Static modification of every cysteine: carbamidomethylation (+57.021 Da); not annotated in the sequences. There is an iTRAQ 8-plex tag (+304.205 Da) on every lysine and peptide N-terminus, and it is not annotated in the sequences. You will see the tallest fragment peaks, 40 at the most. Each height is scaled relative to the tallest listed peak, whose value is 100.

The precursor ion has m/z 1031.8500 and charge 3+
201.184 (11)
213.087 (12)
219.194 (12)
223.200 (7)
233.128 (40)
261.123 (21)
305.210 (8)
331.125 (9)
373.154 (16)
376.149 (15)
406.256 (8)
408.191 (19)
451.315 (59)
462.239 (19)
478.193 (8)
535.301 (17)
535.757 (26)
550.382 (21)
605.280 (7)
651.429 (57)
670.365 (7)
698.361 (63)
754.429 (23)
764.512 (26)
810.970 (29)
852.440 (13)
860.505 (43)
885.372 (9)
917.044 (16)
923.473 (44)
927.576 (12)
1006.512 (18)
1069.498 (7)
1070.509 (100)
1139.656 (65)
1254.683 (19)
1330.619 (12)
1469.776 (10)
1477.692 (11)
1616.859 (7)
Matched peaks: 1070.509 = b7, 1139.656 = y7, 698.361 = b3, 451.315 = y1, 651.429 = y3, 923.473 = b6, 233.128 = int(YP-CO), 764.512 = y4, 550.382 = y2, 261.123 = int(YP), 1254.683 = y8, 408.191 = int(PYF), 1006.512 = b7-CH4SO, 535.301 = b2, 373.154 = int(PGAM[Oxidation]), 376.149 = int(PDY), 852.440 = b5, 927.576 = y5, 213.087 = int(DP), 1330.619 = b9, 1477.692 = b10, 1469.776 = y10, 331.125 = int(SQD), 478.193 = int(FSQD), 305.210 = cleaved tag, 406.256 = b1, 670.365 = a3, 1616.859 = y11
Best candidate: TQ[Deamidated]YPGAM[Oxidation]PYFFSQDPDYITVK - 0.99
Mods: deamidation on Q2 and oxidation on M7
Formula: C130[13C]14H209N29[15N]2O42S
Calculated mass: 3092.5303 Da
Mass error: -0.7 ppm
Matched intensity: 77%
Cleavages seen: 16 of 20
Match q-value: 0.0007
Species: Phaeodactylum tricornutum
Measured neutral mass: 3092.528 Da
Order not shown by the fragments: P4-G5, P8-Y9, S12-Q13, P15-D16

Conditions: Sample organism: Phaeodactylum tricornutum. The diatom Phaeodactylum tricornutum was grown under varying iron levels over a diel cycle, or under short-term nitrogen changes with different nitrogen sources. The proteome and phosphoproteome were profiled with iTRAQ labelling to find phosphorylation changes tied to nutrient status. Experimental condition: material: cells. The digest was prepared with trypsin. Which instrument? LTQ Orbitrap Velos.